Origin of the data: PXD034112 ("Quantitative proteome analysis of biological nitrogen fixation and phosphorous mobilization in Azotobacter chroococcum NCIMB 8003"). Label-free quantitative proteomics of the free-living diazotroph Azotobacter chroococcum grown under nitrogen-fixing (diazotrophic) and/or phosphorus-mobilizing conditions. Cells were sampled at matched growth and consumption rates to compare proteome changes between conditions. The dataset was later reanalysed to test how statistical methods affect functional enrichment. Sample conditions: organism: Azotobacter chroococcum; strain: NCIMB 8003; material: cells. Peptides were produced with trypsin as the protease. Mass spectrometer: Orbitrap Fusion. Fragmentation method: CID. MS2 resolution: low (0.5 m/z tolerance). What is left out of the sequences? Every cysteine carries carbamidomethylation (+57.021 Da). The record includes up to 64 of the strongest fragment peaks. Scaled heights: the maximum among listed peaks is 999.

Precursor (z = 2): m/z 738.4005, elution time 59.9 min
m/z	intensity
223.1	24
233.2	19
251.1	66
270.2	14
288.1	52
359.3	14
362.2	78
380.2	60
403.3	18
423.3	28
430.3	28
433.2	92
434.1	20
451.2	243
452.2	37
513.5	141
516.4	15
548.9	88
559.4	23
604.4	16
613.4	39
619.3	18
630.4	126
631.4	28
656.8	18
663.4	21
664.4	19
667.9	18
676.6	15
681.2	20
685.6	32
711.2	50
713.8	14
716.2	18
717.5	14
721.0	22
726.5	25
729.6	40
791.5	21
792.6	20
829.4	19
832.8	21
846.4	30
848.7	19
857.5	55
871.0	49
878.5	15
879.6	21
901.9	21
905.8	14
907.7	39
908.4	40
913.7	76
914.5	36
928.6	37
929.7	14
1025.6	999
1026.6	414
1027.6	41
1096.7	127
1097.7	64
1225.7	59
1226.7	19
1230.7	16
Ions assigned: y3 (359.3), y4 (430.3), y5 (559.4), y6 (630.4), y8 (857.5), y9 (928.6), y10 (1025.6), y10++ (513.5), y11 (1096.7), y11++ (548.9), y12 (1225.7), b2 (251.1), b3 (380.2), b4 (451.2), b8 (846.4), b12 (1230.7), y7-NH3 (726.5), b2-H2O (233.2), b3-H2O (362.2), b4-H2O (433.2), a2 (223.1), a4 (423.3), prec-H2O++ (729.6), b4-H2O isotope (434.1), b4 isotope (452.2), y6 isotope (631.4), y9 isotope (929.7), y10 isotope (1026.6), y11 isotope (1097.7), y12 isotope (1226.7)
Plausible peptides:
  YSEAPANIAEAIVK | high, 99%
Modifications: none
Theoretical neutral mass: 1474.7668 Da
Intensity explained: 77%
Bonds covered: 10 of 13
Measured neutral mass: 1474.786 Da